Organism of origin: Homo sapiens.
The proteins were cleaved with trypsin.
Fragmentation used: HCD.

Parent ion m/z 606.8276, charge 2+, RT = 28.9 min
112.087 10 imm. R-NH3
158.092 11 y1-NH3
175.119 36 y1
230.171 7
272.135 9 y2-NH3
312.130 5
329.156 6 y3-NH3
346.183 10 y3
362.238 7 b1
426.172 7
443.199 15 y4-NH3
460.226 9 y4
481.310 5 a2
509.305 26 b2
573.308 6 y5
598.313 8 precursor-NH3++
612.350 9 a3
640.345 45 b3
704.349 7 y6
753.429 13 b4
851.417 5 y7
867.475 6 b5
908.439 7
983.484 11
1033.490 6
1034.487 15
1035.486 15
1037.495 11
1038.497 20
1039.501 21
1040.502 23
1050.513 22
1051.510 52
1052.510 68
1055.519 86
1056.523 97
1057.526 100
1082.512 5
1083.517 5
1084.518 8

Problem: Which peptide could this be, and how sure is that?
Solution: [+304.2071]-GFMINGNR
Match probability: 99%
Could also be: none

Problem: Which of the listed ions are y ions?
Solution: y1, y3, y4, y5, y6 and y7.